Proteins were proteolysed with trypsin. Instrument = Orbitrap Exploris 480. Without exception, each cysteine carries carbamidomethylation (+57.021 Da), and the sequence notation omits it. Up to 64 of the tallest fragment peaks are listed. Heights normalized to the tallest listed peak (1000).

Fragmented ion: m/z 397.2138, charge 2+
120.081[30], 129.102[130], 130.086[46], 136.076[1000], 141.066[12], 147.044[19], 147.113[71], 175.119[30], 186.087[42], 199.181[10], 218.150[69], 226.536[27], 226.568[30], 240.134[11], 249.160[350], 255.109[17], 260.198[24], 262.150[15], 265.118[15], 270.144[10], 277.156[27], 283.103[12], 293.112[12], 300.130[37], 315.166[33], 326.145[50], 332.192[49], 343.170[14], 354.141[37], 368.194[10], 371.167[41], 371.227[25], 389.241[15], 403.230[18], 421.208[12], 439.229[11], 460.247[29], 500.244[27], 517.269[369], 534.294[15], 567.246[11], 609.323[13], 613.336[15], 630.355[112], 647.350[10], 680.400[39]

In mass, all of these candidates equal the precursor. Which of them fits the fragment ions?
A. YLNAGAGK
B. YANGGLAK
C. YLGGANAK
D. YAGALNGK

Answer: C

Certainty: 99%
Peak labels:
- 129.102: y1-H2O
- 130.086: y1-NH3
- 136.076: immonium Y
- 147.113: y1
- 186.087: internal AN
- 218.150: y2
- 249.160: a2
- 277.156: b2
- 300.130: internal GGAN
- 315.166: y3-NH3
- 332.192: y3
- 403.230: y4
- 460.247: y5
- 500.244: y6-NH3
- 517.269: y6
- 630.355: y7